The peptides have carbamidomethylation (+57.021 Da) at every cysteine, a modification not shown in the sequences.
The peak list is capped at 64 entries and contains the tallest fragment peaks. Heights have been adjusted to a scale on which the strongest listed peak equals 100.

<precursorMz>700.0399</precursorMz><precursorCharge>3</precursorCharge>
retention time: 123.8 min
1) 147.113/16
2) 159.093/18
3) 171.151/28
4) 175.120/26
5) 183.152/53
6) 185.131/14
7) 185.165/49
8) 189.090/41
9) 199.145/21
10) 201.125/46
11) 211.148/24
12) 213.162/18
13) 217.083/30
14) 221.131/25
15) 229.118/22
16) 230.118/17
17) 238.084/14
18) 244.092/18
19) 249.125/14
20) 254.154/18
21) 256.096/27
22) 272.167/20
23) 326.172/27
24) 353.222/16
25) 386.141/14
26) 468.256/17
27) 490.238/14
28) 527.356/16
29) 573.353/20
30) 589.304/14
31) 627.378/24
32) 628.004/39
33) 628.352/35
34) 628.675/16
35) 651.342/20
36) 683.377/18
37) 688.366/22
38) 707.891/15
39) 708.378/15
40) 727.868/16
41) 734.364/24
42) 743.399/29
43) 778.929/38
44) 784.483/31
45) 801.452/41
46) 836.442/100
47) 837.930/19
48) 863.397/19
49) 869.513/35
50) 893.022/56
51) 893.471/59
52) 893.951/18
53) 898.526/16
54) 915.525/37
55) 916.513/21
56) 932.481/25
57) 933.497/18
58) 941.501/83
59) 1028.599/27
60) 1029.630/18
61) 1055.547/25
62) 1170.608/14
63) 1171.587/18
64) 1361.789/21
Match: SEPLDAAIIEEELDELRR
How sure: 99%
Modifications: none | Calculated monoisotopic mass: 2097.0590 Da | Error: +18.5 ppm | Share of listed intensity explained: 34% | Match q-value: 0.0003 | Protein: Nesprin-1 (SYNE1, Q8NF91) | Protein positions: 8177-8194 | Protein's organism: Homo sapiens | Measured neutral mass: 2097.098 Da
Explained peaks: 175.12 y1; 189.09 a2; 217.08 b2; 326.17 int PLD; 573.35 y4; 628.00 y16^3; 651.34 y10^2; 688.37 y5; 707.89 y11^2; 743.40 y12^2; 778.93 y13^2; 801.45 y6; 836.44 y14^2; 932.48 y16-H2O^2; 941.50 y16^2; 1171.59 y9-NH3

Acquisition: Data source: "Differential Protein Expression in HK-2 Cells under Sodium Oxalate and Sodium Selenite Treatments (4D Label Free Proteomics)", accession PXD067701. Sampled organism(s): Homo sapiens. Sample conditions: strain: HK-2; material: cells; treatment: sodium oxalate. Protease: trypsin. The fragmentation method was HCD, and the measurements were made on Q Exactive.